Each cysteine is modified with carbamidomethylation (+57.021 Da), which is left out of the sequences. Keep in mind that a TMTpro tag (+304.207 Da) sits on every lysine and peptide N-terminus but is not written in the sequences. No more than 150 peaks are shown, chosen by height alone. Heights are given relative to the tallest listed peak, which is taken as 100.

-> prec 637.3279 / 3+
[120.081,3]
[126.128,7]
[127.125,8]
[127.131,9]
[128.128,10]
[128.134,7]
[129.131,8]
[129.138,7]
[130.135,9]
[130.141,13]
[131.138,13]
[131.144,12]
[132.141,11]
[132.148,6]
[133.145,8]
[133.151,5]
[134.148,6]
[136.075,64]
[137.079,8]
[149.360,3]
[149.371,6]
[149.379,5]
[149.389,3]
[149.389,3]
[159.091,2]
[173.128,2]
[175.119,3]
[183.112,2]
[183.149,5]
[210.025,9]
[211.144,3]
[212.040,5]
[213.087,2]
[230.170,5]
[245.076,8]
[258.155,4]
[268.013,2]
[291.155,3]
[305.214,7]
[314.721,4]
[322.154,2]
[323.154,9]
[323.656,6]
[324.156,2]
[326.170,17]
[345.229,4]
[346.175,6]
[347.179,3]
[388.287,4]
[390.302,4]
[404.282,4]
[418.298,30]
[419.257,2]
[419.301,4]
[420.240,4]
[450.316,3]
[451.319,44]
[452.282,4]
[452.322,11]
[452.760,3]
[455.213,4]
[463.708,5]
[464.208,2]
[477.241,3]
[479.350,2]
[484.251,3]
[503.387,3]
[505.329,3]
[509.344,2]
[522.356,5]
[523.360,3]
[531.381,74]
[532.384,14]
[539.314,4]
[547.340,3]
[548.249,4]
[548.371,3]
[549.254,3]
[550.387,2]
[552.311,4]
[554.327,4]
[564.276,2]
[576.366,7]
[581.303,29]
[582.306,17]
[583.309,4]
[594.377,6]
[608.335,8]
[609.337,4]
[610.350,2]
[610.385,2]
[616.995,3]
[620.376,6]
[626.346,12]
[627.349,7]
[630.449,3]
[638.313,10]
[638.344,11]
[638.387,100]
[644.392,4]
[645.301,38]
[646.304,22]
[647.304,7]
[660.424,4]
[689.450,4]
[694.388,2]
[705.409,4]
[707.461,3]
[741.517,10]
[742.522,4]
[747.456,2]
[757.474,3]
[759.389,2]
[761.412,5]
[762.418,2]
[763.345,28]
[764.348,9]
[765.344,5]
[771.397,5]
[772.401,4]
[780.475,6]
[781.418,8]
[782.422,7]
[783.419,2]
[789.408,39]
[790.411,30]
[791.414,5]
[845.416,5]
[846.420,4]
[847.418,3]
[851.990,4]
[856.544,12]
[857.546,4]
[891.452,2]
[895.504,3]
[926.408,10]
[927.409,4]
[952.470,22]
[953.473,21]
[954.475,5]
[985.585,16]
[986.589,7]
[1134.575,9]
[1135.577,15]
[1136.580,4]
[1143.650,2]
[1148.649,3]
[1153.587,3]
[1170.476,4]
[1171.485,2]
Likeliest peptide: FSSYYLSLPPEM(+15.99)R, probability 0.99
PTMs: oxidation on M12 | From protein: Asparagine synthetase [glutamine-hydrolyzing] (ASNS, P08243) | Organism: Homo sapiens | Precursor neutral mass: 1908.962 Da | Order not shown by the fragments: S7-L8, P10-E11
Peak assignments:
  120.081 immonium F
  126.128 tag reporter
  127.125 tag reporter
  127.131 tag reporter
  128.128 tag reporter
  128.134 tag reporter
  129.131 tag reporter
  129.138 tag reporter
  130.135 tag reporter
  130.141 tag reporter
  131.138 tag reporter
  131.144 tag reporter
  132.141 tag reporter
  132.148 tag reporter
  133.145 tag reporter
  133.151 tag reporter
  134.148 tag reporter
  136.075 immonium Y
  137.079 immonium Y 13C
  175.119 y1
  258.155 y2-CH4SO
  291.155 y5-CH4SO^2+
  305.214 whole tag
  322.154 y2
  323.154 y5^2+
  323.656 y5^2+ 13C
  324.156 PPE internal
  452.282 b1
  484.251 y4-CH4SO
  539.314 b2
  548.249 y4
  549.254 y4 13C
  581.303 y5-CH4SO
  582.306 y5-CH4SO 13C
  583.309 y5-CH4SO 13C2
  608.335 b3-H2O
  609.337 b3-H2O 13C
  626.346 b3
  627.349 b3 13C
  645.301 y5
  646.304 y5 13C
  647.304 y5 13C2
  694.388 y6-CH4SO
  761.412 a4
  762.418 a4 13C
  771.397 b4-H2O
  772.401 b4-H2O 13C
  781.418 y7-CH4SO
  782.422 y7-CH4SO 13C
  783.419 y7-CH4SO 13C2
  789.408 b4
  790.411 b4 13C
  791.414 b4 13C2
  845.416 y7
  846.420 y7 13C
  847.418 y7 13C2
  952.470 b5
  953.473 b5 13C
  954.475 b5 13C2
  1134.575 b7-H2O

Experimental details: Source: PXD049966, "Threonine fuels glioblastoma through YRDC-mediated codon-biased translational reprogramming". Sample origin: Homo sapiens. Sample conditions: strain: GSC456; material: glioblastoma stem cells; health: glioblastoma; fraction: 04. Digested with trypsin. Tandem mass spectra were obtained on Orbitrap Fusion Lumos by means of HCD fragmentation.